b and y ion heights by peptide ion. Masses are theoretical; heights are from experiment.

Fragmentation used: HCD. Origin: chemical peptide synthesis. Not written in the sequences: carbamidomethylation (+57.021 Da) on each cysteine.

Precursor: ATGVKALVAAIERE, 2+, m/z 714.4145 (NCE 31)
-----
148.060[20] "y1"
173.092[90] "b2"
230.114[140] "b3"
304.162[100] "y2"
329.182[230] "b4"
406.255[20] "b9++"
433.204[60] "y3"
457.277[80] "b5"
528.314[270] "b6"
546.288[70] "y4"
550.327[320] "y10++"
599.861[40] "y11++"
617.325[210] "y5"
628.372[140] "y12++"
640.888[60] "b13++"
641.398[210] "b7"
678.896[110] "y13++"
688.362[539] "y6"
740.466[110] "b8"
787.431[559] "y7"
811.504[20] "b9"
882.541[40] "b10"
900.515[579] "y8"
971.552[999] "y9"
1099.647[539] "y10"
1198.715[20] "y11"
1255.737[50] "y12"
-----

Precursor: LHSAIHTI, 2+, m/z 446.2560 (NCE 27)
-----
132.102[210] "y1"
233.150[260] "y2"
251.150[999] "b2"
330.185[230] "b6++"
370.208[240] "y3"
380.709[819] "b7++"
389.714[859] "y7++"
409.219[280] "b4"
641.362[689] "y6"
659.362[90] "b6"
-----

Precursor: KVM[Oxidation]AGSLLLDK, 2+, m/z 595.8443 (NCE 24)
-----
147.113[500] "y1"
262.140[999] "y2"
816.483[999] "y8"
929.549[500] "b9"
963.518[999] "y9"
1044.576[500] "b10"
1062.586[999] "y10"
-----

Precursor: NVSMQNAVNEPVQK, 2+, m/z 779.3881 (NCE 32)
-----
147.113[90] "y1"
214.119[569] "b2"
275.171[180] "y2"
301.151[190] "b3"
374.240[40] "y3"
432.191[20] "b4"
471.293[999] "y4"
560.250[30] "b5"
563.796[20] "y10++"
600.335[120] "y5"
674.293[20] "b6"
714.378[410] "y6"
745.330[60] "b7"
813.446[290] "y7"
844.398[20] "b8"
884.484[210] "y8"
998.527[290] "y9"
1087.484[20] "b10"
1126.585[170] "y10"
1257.626[100] "y11"
1344.658[280] "y12"
-----

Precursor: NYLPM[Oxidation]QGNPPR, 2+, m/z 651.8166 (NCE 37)
-----
175.119[250] "y1"
272.172[107] "y2"
278.114[856] "b2"
369.224[749] "y3"
391.198[749] "b3"
408.195[71] "y7++"
456.721[678] "y8++"
483.267[107] "y4"
513.263[36] "y9++"
540.289[392] "y5"
668.347[606] "y6"
815.383[214] "y7"
912.436[999] "y8"
1025.520[107] "y9"
-----

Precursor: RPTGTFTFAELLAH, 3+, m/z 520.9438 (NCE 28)
-----
156.077[639] "y1"
227.114[559] "y2"
227.145[20] "y4++"
254.161[40] "b2"
257.143[20] "b5++"
291.666[20] "y5++"
327.184[110] "y6++"
330.677[40] "b6++"
340.198[410] "y3"
355.209[10] "b3"
381.201[500] "b7++"
400.719[220] "y7++"
412.230[30] "b4"
451.243[50] "y8++"
453.282[579] "y4"
454.735[180] "b8++"
490.253[230] "b9++"
513.278[340] "b5"
554.775[90] "b10++"
582.325[789] "y5"
611.317[20] "b11++"
653.362[999] "y6"
660.346[619] "b6"
761.394[739] "b7"
800.430[370] "y7"
901.478[80] "y8"
908.462[270] "b8"
979.500[80] "b9"
1108.542[70] "b10"
-----